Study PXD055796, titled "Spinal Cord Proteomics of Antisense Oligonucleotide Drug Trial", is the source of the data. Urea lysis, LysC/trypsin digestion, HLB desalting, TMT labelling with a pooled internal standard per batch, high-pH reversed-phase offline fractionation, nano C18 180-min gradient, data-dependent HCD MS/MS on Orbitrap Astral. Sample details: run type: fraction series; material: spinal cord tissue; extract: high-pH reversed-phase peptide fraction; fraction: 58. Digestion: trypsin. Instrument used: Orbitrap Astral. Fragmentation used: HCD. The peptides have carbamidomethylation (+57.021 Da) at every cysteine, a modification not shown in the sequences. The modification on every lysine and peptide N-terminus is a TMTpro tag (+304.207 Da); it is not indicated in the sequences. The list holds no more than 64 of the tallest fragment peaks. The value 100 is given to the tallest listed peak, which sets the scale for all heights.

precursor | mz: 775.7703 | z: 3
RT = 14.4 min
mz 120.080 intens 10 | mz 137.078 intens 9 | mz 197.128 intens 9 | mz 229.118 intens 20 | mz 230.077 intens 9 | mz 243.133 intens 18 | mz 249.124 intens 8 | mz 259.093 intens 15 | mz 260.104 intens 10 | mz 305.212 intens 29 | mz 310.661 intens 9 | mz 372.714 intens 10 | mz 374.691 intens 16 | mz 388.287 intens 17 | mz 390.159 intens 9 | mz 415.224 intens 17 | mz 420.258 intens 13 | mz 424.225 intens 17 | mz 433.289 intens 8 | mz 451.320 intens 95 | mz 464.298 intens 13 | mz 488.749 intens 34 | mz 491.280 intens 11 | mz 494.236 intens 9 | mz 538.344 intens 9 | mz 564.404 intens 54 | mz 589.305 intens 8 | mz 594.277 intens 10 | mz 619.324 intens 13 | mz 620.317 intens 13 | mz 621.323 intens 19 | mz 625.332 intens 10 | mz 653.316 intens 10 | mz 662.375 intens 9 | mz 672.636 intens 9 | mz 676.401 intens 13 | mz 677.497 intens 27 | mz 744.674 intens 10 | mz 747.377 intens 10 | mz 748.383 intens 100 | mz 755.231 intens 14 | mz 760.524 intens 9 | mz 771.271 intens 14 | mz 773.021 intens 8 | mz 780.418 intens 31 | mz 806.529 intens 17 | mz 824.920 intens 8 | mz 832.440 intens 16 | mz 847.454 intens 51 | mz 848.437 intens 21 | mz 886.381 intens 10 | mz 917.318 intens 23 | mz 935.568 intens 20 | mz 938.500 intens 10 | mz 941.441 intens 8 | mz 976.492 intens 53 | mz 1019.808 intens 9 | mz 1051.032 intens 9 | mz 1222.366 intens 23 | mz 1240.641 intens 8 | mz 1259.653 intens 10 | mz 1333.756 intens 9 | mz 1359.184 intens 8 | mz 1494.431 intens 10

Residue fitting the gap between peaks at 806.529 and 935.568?
The residue mass of glutamate (E) is 129.043, which matches the gap of 129.039.

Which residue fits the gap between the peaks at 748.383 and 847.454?
With a residue mass of 99.068, valine (V) matches the gap of 99.071.

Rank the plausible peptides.
* GEEQVELSTIEELIK | 99%

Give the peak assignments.
y1+ 451.32
y2+ 564.40
y3+ 677.50
y4+ 806.53
y5+ 935.57
b2+ 491.28
b3+ 620.32
b4+ 748.38
b5+ 847.45
b6+ 976.49
b9-H2O+ 1259.65
whole tag 305.21

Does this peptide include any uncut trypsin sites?
None.

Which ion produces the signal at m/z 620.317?
The annotation at m/z 620.317 is b3+, which stands for the first 3 residues (GEE), charge 1+.

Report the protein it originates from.
Phospholipid transfer protein C2CD2L (C2CD2L, O14523), residues 229 to 243.

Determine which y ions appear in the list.
y1, y2, y3, y4 and y5.